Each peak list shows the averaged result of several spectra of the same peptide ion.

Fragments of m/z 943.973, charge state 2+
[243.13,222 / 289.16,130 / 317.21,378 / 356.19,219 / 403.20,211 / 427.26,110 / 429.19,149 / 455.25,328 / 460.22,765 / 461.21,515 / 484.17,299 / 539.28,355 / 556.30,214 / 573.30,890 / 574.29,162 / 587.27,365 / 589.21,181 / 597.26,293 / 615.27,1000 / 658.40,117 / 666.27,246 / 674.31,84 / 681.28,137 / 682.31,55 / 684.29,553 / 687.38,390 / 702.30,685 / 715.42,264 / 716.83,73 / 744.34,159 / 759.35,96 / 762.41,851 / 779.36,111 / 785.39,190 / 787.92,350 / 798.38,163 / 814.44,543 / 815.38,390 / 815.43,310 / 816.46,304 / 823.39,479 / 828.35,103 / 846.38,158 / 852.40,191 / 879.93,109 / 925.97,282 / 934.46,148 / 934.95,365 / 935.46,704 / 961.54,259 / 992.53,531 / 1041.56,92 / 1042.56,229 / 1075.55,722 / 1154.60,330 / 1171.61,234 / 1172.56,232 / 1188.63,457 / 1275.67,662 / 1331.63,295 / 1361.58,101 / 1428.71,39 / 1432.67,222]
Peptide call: QINVTC(+57.02)EVQQLLGN(+0.98)NR [0.40] / QINVTC(+57.02)EVQ(+0.98)QLLGNNR [0.30] / QINVTC(+57.02)EVQQ(+0.98)LLGNNR [0.20] / QINVTC(+57.02)EVQQLLGNN(+0.98)R [0.05]
Protein's organism: Zea mays
Peaks accounted for under the best match:
[243.13,222 = unassigned / 289.16,130 = y2 / 317.21,378 = unassigned / 356.19,219 = b3 / 403.20,211 = unassigned / 427.26,110 = a4 / 429.19,149 = unassigned / 455.25,328 = b4 / 460.22,765 = unassigned / 461.21,515 = y4 / 484.17,299 = unassigned / 539.28,355 = b5-NH3 / 556.30,214 = b5 / 573.30,890 = unassigned / 574.29,162 = y5 / 587.27,365 = unassigned / 589.21,181 = unassigned / 597.26,293 = unassigned / 615.27,1000 = unassigned / 658.40,117 = unassigned / 666.27,246 = unassigned / 674.31,84 = unassigned / 681.28,137 = unassigned / 682.31,55 = unassigned / 684.29,553 = unassigned / 687.38,390 = y6 / 702.30,685 = unassigned / 715.42,264 = unassigned / 716.83,73 = y12 2+ / 744.34,159 = unassigned / 759.35,96 = unassigned / 762.41,851 = unassigned / 779.36,111 = unassigned / 785.39,190 = unassigned / 787.92,350 = unassigned / 798.38,163 = y7-NH3 / 814.44,543 = unassigned / 815.38,390 = unassigned / 815.43,310 = y7 / 816.46,304 = unassigned / 823.39,479 = y14 2+ / 828.35,103 = b7-NH3 / 846.38,158 = unassigned / 852.40,191 = unassigned / 879.93,109 = y15 2+ / 925.97,282 = unassigned / 934.46,148 = unassigned / 934.95,365 = precursor-H2O 2+ / 935.46,704 = precursor-NH3 2+ / 961.54,259 = unassigned / 992.53,531 = unassigned / 1041.56,92 = unassigned / 1042.56,229 = y9 / 1075.55,722 = unassigned / 1154.60,330 = y10-NH3 / 1171.61,234 = y10 / 1172.56,232 = unassigned / 1188.63,457 = unassigned / 1275.67,662 = unassigned / 1331.63,295 = y11 / 1361.58,101 = unassigned / 1428.71,39 = unassigned / 1432.67,222 = y12]

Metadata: Sample species: Zea mays. The data were collected using CID fragmentation.